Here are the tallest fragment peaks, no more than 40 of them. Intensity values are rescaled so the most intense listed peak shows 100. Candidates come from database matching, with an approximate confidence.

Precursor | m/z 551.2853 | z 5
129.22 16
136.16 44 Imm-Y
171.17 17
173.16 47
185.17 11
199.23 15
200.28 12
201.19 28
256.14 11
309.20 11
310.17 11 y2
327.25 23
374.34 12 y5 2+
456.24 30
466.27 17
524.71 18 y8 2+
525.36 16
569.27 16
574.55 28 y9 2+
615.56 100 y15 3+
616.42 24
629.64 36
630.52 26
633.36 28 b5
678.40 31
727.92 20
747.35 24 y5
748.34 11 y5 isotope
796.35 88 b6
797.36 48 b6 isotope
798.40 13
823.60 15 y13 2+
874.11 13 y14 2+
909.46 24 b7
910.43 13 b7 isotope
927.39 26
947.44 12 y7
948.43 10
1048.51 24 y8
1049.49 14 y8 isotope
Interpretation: KFVEEYIPTQEIQVTSIHWNYK
P(correct): 90%
Alternative assignments: none found
Mods: none; Molecular formula: C129H190N30O37; Theoretical neutral mass: 2751.3908 Da; Error: -0.3 ppm; Intensity explained: 54%; Backbone bonds with an ion: 10 of 21; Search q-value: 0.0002; Protein's organism: Mus musculus; Measured neutral mass: 2751.390 Da; Order not shown by the fragments: K1-E5, Q10-Q13, S16-I17, H18-N20, Y21-K22

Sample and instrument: This sample is of Mus musculus origin. Sample details: strain: Swiss; material: brain synaptic membrane fraction; time: postnatal day 15. Digestion was done with trypsin. MS/MS on Orbitrap Fusion, fragmentation by HCD. Fragment tolerance: 0.5 m/z.